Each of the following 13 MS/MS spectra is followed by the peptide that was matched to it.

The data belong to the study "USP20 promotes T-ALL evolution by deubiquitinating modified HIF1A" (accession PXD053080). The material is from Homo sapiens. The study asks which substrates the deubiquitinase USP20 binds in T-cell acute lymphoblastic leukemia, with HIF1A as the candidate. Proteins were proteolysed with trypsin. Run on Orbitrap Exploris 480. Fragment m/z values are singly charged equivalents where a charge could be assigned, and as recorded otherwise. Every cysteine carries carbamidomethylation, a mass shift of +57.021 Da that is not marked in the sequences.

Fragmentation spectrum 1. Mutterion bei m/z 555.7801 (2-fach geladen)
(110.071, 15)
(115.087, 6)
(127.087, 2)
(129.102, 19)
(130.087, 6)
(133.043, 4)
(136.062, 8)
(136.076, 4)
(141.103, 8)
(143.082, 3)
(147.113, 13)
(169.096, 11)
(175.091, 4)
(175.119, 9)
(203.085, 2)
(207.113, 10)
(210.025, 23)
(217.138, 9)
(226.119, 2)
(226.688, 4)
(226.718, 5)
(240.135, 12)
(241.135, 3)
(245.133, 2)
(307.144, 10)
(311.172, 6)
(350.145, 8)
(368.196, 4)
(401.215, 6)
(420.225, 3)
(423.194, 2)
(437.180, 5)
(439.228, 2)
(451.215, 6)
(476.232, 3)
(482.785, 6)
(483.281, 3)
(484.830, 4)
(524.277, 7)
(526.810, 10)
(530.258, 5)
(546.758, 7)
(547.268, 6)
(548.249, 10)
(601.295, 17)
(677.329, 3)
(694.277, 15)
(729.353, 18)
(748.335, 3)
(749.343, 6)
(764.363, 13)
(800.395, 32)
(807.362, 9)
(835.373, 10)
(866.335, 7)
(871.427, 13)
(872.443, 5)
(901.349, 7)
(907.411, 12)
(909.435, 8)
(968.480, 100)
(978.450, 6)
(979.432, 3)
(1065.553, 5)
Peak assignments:
a2: 115.087
b2: 143.082
y1: 175.119
b3: 240.135
b4: 311.172
int PAAQ: 368.196
y3: 401.215
int PAAQA: 439.228
y9-NH3 2+: 476.232
y4: 530.258
precursor-NH3 2+: 547.268
y5: 601.295
y6: 729.353
y7: 800.395
y8: 871.427
y9: 968.480
Likeliest peptide: AAPAAQAEPER - 99%
Monoisotopic mass: 1109.5465 Da

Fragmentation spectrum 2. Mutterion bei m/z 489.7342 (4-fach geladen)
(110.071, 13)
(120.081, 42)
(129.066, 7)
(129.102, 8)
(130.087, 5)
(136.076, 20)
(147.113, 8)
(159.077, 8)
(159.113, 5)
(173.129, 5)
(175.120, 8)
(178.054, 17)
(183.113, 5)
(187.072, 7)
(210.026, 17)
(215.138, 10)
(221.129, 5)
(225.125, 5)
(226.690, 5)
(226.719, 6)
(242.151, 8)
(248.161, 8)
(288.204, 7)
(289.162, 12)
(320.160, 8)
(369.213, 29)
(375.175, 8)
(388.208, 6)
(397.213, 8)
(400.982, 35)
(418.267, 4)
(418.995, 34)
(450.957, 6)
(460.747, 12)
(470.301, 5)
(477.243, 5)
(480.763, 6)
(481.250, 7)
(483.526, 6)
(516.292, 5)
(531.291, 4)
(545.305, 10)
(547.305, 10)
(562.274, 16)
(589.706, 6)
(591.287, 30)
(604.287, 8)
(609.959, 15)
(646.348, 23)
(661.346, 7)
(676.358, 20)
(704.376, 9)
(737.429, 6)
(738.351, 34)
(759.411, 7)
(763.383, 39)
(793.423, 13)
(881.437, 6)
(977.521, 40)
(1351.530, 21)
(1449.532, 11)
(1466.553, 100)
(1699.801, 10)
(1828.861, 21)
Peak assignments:
imm(H): 110.071
imm(F): 120.081
b2: 129.066
y1: 175.120
y2: 289.162
y4: 531.291
y14 3+: 609.959
y13: 1699.801
Likeliest peptide: GAQDRPQCHFDIEINR - 90%
Monoisotopic mass: 1954.9068 Da

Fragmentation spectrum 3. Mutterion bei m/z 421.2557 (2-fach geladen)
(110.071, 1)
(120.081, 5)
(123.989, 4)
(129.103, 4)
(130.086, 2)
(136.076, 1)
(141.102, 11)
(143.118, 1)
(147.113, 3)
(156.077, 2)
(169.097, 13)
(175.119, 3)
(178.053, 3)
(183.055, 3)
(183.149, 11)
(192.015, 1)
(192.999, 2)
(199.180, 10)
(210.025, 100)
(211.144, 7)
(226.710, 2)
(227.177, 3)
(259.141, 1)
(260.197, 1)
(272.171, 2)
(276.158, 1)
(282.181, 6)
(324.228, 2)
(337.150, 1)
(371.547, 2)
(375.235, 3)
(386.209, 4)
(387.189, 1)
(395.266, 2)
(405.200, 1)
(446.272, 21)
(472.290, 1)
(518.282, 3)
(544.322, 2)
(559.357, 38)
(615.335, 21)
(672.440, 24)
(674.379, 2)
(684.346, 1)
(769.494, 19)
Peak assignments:
y1-H2O: 129.103
y1-NH3: 130.086
y1: 147.113
a2: 199.180
b2: 227.177
y2: 276.158
b3: 324.228
y3-H2O: 387.189
y3: 405.200
y4: 518.282
y5: 615.335
Likeliest peptide: LLPIEEK - 90%
Monoisotopic mass: 840.4957 Da

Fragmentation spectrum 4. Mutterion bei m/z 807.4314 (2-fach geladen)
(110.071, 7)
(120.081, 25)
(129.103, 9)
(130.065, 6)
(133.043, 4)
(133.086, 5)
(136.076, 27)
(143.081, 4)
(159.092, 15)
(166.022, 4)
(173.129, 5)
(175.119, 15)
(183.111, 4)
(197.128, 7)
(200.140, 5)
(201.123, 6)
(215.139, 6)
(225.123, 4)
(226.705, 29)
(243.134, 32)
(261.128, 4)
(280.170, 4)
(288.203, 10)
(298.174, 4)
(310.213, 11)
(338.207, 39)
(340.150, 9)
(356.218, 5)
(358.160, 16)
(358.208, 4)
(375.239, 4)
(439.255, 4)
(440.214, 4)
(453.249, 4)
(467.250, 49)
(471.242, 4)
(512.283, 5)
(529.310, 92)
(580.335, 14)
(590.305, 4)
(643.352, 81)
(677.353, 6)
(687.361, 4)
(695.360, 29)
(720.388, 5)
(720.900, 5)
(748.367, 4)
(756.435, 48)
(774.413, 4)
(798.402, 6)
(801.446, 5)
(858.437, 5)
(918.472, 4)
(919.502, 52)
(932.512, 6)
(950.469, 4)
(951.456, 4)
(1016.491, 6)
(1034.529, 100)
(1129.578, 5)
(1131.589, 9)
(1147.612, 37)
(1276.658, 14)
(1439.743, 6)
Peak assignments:
imm(Y): 136.076
int SI-CO: 173.129
y1: 175.119
int SI-H2O: 183.111
a2: 197.128
int SI: 201.123
int IE-CO: 215.139
b2: 225.123
int IE: 243.134
y2: 288.203
a3: 310.213
b3: 338.207
int ELD-H2O: 340.150
int LIE: 356.218
int ELD: 358.160
y3-NH3: 358.208
y3: 375.239
a4: 439.255
b4: 467.250
int IELD: 471.242
y5-NH3: 512.283
y5: 529.310
b5: 580.335
y6: 643.352
b6-H2O: 677.353
b6: 695.360
y7: 756.435
y8: 919.502
y9: 1034.529
y10: 1147.612
y11: 1276.658
b13: 1439.743
Likeliest peptide: (pyro)-QLIELDYLNPGSIR - 99%
Monoisotopic mass: 1612.8461 Da

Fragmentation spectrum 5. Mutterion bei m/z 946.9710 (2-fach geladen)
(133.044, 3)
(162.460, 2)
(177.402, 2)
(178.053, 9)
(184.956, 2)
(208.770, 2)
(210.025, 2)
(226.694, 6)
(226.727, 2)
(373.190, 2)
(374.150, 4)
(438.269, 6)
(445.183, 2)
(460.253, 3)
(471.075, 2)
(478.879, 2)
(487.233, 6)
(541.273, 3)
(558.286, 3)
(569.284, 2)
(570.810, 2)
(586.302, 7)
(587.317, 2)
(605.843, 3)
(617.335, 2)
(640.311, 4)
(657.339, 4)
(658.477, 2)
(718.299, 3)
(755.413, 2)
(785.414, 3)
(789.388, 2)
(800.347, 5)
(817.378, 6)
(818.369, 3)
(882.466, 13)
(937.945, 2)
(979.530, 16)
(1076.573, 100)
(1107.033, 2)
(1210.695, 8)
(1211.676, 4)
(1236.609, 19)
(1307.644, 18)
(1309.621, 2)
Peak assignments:
imm(C(cam)): 133.044
b3: 373.190
int CNV: 374.150
y4: 460.253
b4: 487.233
b5-NH3: 569.284
b5: 586.302
b6-NH3: 640.311
b6: 657.339
y7: 785.414
b7-NH3: 800.347
b7: 817.378
y8: 882.466
y9: 979.530
y10: 1076.573
y11: 1236.609
y12: 1307.644
Likeliest peptide: VLCNVACPPPPVEGQQK - 99%
Monoisotopic mass: 1891.9284 Da

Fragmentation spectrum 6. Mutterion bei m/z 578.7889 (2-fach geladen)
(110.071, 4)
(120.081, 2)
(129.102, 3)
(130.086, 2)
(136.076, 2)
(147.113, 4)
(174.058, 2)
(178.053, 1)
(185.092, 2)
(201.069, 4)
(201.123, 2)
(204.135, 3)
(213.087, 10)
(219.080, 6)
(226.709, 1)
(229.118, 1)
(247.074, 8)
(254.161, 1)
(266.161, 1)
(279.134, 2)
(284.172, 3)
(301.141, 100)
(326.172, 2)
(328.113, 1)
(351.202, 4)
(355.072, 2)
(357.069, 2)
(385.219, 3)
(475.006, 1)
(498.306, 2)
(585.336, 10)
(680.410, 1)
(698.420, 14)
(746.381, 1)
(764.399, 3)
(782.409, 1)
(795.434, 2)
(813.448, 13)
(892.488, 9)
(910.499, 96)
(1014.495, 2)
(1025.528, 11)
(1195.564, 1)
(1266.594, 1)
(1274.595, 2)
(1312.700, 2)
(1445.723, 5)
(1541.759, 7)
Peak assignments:
imm(H): 110.071
y1-H2O: 129.102
y1-NH3: 130.086
y1: 147.113
int DP-CO: 185.092
int LS: 201.123
int DP: 213.087
a2: 219.080
int DL: 229.118
b2: 247.074
y2-H2O: 266.161
y2: 284.172
int PDL: 326.172
int DPD: 328.113
y3: 385.219
y4: 498.306
y5: 585.336
y6-H2O: 680.410
y6: 698.420
y7-H2O: 795.434
y7: 813.448
y8-H2O: 892.488
y8: 910.499
y9: 1025.528
Likeliest peptide: MDPDLSLTHK - 99%
Monoisotopic mass: 1155.5594 Da

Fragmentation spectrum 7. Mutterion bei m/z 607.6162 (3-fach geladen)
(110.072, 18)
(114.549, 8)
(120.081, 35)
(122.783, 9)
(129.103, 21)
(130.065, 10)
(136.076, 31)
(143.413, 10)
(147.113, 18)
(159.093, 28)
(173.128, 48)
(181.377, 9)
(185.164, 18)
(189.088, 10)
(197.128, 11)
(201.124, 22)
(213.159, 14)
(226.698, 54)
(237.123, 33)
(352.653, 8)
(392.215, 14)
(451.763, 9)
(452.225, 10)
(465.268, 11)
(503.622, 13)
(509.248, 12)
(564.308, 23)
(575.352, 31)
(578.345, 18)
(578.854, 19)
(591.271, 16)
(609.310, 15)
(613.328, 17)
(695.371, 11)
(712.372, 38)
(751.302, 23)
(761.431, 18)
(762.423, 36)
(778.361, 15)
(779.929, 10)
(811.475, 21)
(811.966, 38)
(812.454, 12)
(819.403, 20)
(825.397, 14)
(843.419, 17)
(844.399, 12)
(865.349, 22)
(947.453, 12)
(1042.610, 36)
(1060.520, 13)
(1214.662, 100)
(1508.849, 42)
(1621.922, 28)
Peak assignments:
y1-H2O: 129.103
y1: 147.113
b5-NH3: 564.308
y5: 591.271
b6: 712.372
y6: 751.302
b7-H2O: 825.397
b7: 843.419
y7: 865.349
Likeliest peptide: QPELLMMLNCSENNK - 90%
Monoisotopic mass: 1819.8267 Da

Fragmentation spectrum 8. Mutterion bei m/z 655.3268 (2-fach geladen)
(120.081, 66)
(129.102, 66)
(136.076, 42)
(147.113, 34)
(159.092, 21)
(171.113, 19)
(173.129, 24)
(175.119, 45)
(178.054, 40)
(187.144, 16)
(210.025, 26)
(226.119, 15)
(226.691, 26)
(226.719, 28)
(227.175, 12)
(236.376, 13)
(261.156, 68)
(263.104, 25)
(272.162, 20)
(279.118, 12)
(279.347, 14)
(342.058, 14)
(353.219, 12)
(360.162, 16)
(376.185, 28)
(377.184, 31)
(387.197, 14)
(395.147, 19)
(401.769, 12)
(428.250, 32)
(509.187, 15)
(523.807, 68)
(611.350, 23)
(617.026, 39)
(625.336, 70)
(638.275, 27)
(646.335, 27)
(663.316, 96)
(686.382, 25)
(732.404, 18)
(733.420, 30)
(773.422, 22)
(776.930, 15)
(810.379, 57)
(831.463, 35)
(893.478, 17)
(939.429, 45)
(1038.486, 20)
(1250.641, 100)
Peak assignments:
imm(F): 120.081
y1-H2O: 129.102
y1: 147.113
b2: 171.113
b3: 272.162
b4-H2O: 353.219
int VEF: 376.185
y6: 663.316
y7: 810.379
y8: 939.429
y9: 1038.486
Likeliest peptide: IGTVEFPASCTK - 99%
Monoisotopic mass: 1308.6384 Da

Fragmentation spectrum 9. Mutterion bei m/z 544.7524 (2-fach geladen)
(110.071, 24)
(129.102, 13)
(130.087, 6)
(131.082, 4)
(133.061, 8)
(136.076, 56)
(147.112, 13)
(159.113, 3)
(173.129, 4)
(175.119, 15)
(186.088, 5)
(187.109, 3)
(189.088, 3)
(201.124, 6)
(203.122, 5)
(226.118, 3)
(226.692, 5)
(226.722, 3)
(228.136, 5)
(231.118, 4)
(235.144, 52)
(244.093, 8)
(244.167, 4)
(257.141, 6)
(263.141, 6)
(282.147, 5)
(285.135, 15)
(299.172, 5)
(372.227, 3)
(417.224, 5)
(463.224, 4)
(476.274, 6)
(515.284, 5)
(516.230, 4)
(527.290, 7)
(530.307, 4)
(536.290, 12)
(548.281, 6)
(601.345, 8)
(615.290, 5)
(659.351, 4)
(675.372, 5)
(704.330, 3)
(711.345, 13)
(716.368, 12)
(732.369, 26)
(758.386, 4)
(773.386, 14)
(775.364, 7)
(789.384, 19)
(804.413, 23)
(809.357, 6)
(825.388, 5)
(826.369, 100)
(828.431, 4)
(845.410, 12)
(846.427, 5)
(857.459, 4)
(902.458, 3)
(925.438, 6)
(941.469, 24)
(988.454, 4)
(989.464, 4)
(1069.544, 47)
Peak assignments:
y1: 175.119
b2: 244.093
y4-NH3 2+: 257.141
y3: 417.224
y4: 530.307
y5: 601.345
y6: 716.368
y7: 845.410
Likeliest peptide: DQEDALNQR - 90%
Monoisotopic mass: 1087.4894 Da

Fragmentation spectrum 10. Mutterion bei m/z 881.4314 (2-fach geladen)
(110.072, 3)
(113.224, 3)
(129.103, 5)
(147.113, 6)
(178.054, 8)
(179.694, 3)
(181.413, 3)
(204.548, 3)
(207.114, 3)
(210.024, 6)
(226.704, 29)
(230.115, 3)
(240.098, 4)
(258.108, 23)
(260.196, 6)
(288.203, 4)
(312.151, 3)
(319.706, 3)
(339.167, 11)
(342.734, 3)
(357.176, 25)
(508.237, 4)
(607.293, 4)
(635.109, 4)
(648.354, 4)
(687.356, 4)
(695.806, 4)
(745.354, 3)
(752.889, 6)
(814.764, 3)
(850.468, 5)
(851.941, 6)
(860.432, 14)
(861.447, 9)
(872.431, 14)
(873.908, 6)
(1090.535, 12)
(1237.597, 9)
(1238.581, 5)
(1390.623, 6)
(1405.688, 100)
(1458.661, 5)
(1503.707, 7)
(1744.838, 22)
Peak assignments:
y1-H2O: 129.103
y1: 147.113
a2: 230.115
b2-H2O: 240.098
b2: 258.108
b3-H2O: 339.167
b3: 357.176
b5-NH3: 508.237
y6: 648.354
y14 2+: 752.889
y8: 860.432
precursor-H2O 2+: 872.431
y10: 1090.535
y11: 1237.597
y13: 1405.688
Likeliest peptide: QEVPAFTEPDTTAEVK - 90%
Monoisotopic mass: 1760.8469 Da

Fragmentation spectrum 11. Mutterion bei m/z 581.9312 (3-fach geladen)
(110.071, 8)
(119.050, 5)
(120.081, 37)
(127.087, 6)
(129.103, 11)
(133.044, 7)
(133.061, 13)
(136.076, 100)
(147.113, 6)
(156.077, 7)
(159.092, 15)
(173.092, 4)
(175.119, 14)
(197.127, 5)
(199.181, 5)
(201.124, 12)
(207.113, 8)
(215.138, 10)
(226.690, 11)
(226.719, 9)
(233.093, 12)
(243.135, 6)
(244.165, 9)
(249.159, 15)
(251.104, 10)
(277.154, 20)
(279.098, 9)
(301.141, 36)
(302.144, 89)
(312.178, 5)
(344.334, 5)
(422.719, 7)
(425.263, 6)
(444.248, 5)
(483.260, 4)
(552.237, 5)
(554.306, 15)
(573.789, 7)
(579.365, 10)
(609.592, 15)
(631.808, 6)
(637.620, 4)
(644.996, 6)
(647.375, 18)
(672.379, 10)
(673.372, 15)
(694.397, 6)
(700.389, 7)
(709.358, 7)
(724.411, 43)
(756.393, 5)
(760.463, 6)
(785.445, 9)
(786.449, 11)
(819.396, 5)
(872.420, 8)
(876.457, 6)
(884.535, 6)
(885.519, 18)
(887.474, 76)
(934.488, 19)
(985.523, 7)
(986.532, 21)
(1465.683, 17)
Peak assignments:
imm(H): 110.071
imm(F): 120.081
imm(C(cam)): 133.044
imm(Y): 136.076
y1: 175.119
int LE-CO: 215.138
int LE: 243.135
a2: 251.104
b2: 279.098
y2: 312.178
y3: 425.263
y7 2+: 444.248
y4: 554.306
y9 2+: 573.789
y6: 724.411
y7: 887.474
y8: 986.532
y12: 1465.683
Likeliest peptide: YDGFDCVYGLELHR - 99%
Monoisotopic mass: 1742.7723 Da

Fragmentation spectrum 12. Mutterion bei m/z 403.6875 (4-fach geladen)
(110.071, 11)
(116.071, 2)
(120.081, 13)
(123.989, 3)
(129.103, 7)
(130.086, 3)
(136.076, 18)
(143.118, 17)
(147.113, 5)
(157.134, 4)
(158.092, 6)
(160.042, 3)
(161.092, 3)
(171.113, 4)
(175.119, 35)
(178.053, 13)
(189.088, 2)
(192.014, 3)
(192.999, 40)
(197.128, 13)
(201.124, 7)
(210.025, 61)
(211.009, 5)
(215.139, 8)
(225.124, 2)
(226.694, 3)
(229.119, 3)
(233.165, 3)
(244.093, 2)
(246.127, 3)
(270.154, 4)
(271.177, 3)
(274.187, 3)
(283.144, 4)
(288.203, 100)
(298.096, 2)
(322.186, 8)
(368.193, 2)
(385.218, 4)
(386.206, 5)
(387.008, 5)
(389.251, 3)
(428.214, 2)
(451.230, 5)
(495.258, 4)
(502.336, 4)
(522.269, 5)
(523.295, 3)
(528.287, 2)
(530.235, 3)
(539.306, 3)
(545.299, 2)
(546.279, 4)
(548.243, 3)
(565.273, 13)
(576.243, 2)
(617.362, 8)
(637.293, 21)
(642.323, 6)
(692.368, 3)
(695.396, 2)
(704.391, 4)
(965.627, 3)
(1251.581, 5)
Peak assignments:
imm(H): 110.071
y1-NH3: 158.092
y1: 175.119
y4 2+: 270.154
y3-NH3: 385.218
y7 2+: 428.214
y4: 539.306
y9 2+: 546.279
y6: 695.396
y10: 1251.581
Likeliest peptide: SCICHVCGVHLNR - 85%
Monoisotopic mass: 1610.7228 Da

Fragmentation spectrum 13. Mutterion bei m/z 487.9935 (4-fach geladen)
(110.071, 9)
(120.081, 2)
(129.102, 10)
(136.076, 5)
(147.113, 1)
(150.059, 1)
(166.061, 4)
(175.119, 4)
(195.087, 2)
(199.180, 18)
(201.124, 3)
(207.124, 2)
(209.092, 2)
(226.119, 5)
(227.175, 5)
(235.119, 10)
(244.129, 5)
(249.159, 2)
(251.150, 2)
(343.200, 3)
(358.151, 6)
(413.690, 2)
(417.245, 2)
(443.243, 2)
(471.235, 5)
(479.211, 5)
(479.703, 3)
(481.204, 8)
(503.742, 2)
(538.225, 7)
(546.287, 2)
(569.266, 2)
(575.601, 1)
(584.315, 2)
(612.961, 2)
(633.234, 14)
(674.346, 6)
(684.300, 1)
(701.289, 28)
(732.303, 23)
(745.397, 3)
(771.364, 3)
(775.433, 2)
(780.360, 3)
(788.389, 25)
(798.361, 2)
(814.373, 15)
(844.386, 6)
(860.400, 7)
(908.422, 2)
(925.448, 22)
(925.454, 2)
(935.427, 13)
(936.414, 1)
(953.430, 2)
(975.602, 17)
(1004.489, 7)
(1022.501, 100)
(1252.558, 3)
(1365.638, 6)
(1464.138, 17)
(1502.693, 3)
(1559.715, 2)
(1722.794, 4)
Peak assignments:
imm(H): 110.071
y1-H2O: 129.102
imm(Y): 136.076
y1: 147.113
a2: 199.180
b2: 227.175
y5: 674.346
y14-H2O 2+: 771.364
y14 2+: 780.360
b9: 1004.489
y14: 1559.715
y15: 1722.794
Likeliest peptide: ILYNGQSVEVDGHSM(ox)RK - 90%
Monoisotopic mass: 1947.9473 Da